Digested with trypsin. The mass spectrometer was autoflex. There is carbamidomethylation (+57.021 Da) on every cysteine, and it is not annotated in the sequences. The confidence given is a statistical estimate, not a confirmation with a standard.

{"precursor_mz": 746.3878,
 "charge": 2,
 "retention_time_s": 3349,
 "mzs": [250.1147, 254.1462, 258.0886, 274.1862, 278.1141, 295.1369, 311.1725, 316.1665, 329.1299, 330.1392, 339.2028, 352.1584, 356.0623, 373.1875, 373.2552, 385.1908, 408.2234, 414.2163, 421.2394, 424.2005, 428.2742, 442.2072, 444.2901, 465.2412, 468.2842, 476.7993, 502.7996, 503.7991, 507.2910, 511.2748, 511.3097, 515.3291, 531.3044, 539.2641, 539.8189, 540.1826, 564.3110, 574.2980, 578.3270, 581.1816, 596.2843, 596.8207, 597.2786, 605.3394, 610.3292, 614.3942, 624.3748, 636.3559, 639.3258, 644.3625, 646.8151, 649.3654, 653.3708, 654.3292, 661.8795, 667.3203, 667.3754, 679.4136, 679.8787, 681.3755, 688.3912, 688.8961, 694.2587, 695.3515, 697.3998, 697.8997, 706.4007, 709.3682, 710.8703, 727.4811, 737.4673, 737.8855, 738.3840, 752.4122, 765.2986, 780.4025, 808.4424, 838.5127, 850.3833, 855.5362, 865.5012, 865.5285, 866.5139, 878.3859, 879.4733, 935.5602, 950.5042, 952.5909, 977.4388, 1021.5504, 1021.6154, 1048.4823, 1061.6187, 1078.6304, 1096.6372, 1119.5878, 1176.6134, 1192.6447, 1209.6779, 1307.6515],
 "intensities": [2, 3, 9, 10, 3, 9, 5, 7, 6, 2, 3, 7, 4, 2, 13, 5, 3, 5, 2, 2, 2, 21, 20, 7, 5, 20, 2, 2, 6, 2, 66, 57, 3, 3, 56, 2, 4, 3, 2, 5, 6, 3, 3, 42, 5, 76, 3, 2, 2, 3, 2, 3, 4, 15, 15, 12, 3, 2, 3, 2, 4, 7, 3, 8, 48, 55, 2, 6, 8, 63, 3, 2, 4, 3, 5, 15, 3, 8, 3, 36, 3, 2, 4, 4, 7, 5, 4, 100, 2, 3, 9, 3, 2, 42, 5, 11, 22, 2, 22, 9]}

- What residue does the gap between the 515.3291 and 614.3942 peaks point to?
  Between the peaks lies a gap of 99.0651, matching valine (V), for which the residue mass is 99.0684.

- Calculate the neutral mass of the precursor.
  Neutral mass = 2 × (m/z − 1.00728) = 1490.761 Da.

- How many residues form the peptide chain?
  Residues: 14.

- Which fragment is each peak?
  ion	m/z
y2+	274.1862
b3+	316.1665
internal-PQL	339.2028
b4+	373.1875
y3+	373.2552
y8++	428.2742
b5-H3PO4+	442.2072
y4+	444.2901
y9-NH3++	468.2842
y9++	476.7993
y10-H3PO4++	511.3097
y5+	515.3291
b6-H3PO4+	539.2641
y11-H3PO4++	539.8189
b5+	540.1826
y12-H3PO4++	605.3394
y6+	614.3942
y12++	654.3292
y13-H3PO4++	661.8795
b7-H3PO4+	667.3203
precursor-H3PO4++	697.3998
precursor-H3PO4++ M+1	697.8997
y13++	710.8703
y7+	727.4811
precursor-NH3++	737.8855
precursor-NH3++ M+1	738.3840
b7+	765.2986
b8-H3PO4+	780.4025
y8-NH3+	838.5127
a8+	850.3833
y8+	855.5362
b8+	878.3859
b9-H3PO4+	879.4733
y9-NH3+	935.5602
b10-H3PO4+	950.5042
y9+	952.5909
b9+	977.4388
b11-H3PO4+	1021.5504
y10-H3PO4+	1021.6154
b10+	1048.4823
y11-H3PO4+	1078.6304
y10+	1119.5878
y11+	1176.6134
y12-H3PO4+	1209.6779
y12+	1307.6515

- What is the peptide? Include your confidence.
  ALMGS[Phospho]PQLVAAVVR
Confidence in the match: 0.99

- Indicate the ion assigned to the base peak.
  m/z 952.5909 represents y9+, namely the last 9 residues (PQLVAAVVR), charge 1+.

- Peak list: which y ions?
  y2, y3, y4, y5, y6, y7, y8, y9, y10, y11, y12 and y13.